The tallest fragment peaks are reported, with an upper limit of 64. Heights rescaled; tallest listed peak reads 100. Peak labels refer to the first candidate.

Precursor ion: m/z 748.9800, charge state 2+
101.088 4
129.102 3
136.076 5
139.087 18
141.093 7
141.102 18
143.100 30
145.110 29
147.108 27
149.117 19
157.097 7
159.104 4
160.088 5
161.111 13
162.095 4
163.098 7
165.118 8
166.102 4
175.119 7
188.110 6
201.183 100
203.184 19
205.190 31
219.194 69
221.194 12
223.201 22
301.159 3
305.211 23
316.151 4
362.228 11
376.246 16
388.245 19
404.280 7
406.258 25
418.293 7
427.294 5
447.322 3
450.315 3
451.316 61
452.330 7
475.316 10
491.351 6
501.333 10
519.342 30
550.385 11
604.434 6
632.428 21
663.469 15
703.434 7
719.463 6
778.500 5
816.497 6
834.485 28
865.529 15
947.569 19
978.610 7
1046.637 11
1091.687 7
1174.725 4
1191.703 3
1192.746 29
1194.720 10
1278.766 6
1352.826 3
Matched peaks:
- 451.32: y1
- 550.39: y2
- 663.47: y3
- 778.50: y4
- 865.53: y5
- 978.61: y6
- 1091.69: y7
- 406.26: b1
- 519.34: b2
- 632.43: b3
- 719.46: b4
- 834.49: b5
- 947.57: b6
- 1046.64: b7
- 501.33: b2-H2O
- 491.35: a2
- 604.43: a3
- 316.15: ISD internal
- 305.21: tag ion
Putative IDs: {"(+304.21)-TLISDLVK(+304.21)": "firm, 99%"}
PTMs: an iTRAQ 8-plex tag on the N-terminus and an iTRAQ 8-plex tag on K8
Chemical formula: C54[13C]14H121N15[15N]2O19
Calculated mass: 1495.9435 Da
Precursor error: +1.3 ppm
Explained intensity: 33%
Bonds covered: 7 of 7
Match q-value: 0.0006
From protein: Cytoplasmic dynein 1 heavy chain 1 (A0A3Q1GM75)
Protein's organism: Acanthochromis polyacanthus
Measured neutral mass: 1495.945 Da
Order not shown by the fragments: none

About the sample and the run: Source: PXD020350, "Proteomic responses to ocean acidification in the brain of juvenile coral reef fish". Sample origin: Acanthochromis polyacanthus. Recorded for this sample: material: whole brain; time: juvenile, 5 weeks old; extract: protein, tryptic peptides, SCX fractionated; mixed channels: control and elevated CO2 (short-term, long-term, inter-generational) for sensitive and tolerant parental phenotypes. The digest was prepared with trypsin. The spectra were recorded on Q Exactive HF.